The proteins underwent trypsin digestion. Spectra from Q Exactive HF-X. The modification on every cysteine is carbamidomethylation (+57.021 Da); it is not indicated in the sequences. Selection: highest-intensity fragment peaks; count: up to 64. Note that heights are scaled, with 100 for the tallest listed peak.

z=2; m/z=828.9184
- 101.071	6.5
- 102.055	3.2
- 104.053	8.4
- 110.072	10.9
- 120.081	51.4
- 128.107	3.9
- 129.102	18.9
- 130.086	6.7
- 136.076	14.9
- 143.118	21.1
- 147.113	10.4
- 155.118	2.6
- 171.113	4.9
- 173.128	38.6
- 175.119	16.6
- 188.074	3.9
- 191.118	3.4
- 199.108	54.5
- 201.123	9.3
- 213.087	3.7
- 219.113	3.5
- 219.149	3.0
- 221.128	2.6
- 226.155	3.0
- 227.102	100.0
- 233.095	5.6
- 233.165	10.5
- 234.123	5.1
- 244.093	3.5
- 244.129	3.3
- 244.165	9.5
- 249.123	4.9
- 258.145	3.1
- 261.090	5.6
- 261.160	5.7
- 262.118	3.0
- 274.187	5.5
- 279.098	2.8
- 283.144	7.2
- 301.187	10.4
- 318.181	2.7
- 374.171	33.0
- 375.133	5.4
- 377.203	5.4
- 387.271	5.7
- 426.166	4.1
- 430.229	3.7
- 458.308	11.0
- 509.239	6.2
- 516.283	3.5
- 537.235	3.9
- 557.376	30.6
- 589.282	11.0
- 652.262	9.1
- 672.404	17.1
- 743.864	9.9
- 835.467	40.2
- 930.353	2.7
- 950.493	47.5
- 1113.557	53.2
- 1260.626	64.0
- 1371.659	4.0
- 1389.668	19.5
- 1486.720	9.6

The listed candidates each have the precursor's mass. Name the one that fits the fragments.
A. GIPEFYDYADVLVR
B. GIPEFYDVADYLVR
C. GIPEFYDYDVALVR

C, that is, GIPEFYDYDVALVR. The b and y ions that match come to 12 for A, 11 for B and 14 for C.

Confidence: 0.99
Interpreted peaks: y1 = 175.12; y2 = 274.19; y3 = 387.27; y4 = 458.31; y5 = 557.38; y6 = 672.40; y7 = 835.47; y8 = 950.49; y9 = 1113.56; y10 = 1260.63; y11 = 1389.67; y12 = 1486.72; y12++ = 743.86; b2 = 171.11; y11-H2O = 1371.66; a2 = 143.12; PE-CO internal = 199.11; PE internal = 227.10; YD internal = 279.10; PEF internal = 374.17; FYD internal = 426.17; PEFY internal = 537.24; PEFYD internal = 652.26; E immonium = 102.06; F immonium = 120.08; Y immonium = 136.08